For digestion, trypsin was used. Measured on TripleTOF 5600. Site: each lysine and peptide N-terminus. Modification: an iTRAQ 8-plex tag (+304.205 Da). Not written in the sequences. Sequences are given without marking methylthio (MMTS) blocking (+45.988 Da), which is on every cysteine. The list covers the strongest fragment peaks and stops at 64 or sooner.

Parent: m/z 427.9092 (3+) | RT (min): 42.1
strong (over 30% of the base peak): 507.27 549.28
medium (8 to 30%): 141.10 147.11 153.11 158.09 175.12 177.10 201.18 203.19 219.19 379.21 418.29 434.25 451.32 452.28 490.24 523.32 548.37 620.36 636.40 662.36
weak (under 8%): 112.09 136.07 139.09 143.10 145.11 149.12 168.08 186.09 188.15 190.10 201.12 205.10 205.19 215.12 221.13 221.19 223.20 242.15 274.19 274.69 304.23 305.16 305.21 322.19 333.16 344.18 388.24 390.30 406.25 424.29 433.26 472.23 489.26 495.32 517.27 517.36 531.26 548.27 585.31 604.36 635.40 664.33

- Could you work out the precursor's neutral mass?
  1280.706 Da. Working: subtract the proton mass 1.00728 from the m/z, then multiply by 3.

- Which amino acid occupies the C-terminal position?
  The residue is arginine (R).

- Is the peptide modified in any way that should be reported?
  Modifications to report: none.

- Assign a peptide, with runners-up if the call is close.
  EDIIQGFR, probability 99%

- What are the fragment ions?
  549.28 b2, 507.27 y4, 379.21 y3, 662.36 b3, 434.25 b1, 175.12 y1, 620.36 y5, 490.24 y4-NH3, 158.09 y1-NH3, 177.10 int GF-CO, 305.21 whole tag, 322.19 y2, 305.16 y2-NH3, 112.09 immonium R-NH3, 186.09 int QG, 406.25 a1, 205.10 int GF